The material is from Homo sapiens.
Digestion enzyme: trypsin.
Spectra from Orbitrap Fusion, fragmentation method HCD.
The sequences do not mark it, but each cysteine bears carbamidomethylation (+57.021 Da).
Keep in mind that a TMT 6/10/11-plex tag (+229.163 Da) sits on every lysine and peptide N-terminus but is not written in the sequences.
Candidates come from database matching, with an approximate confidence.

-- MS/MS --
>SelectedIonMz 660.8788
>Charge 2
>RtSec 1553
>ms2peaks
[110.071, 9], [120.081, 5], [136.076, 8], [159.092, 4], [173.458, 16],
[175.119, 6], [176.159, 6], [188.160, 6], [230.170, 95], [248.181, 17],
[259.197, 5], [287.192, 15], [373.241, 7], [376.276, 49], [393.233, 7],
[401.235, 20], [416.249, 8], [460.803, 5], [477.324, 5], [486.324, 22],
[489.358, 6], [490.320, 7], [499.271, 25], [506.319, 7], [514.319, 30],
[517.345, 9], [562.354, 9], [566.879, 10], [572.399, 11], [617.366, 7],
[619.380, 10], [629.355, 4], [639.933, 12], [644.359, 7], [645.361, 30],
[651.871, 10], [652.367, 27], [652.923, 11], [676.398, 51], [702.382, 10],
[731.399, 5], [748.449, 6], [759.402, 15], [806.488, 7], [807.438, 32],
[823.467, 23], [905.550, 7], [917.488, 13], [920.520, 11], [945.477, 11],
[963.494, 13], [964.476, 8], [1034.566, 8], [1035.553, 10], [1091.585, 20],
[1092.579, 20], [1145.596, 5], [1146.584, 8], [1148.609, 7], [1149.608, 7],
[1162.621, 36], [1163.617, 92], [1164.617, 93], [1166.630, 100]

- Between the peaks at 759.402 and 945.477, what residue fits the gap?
  Taking the difference yields 186.075, in agreement with tryptophan (W), residue mass 186.079.

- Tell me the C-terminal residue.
  K, lysine.

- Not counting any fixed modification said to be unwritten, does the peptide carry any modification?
  Negative.

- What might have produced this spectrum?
  1) GNLMGGWK (confidence 0.99)

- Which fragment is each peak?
  - 376.276: y1 +K
- 562.354: y2 +W
- 619.380: y3 +G
- 676.398: y4 +G
- 807.438: y5 +M
- 920.520: y6 +L
- 1034.566: y7 +N
- 287.192: b1 +G
- 401.235: b2 +N
- 514.319: b3 +L
- 645.361: b4 +M
- 702.382: b5 +G
- 759.402: b6 +G
- 945.477: b7 +W
- 259.197: a1
- 373.241: a2
- 486.324: a3
- 617.366: a4
- 917.488: a7
- 651.871: prec-18^2
- 652.367: prec-17^2
- 159.092: immonium W
- 230.170: whole tag

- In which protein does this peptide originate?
  Cerebellin-1 (CBLN1, P23435), residues 174 to 181 (not unique: other genes encoding it, 1).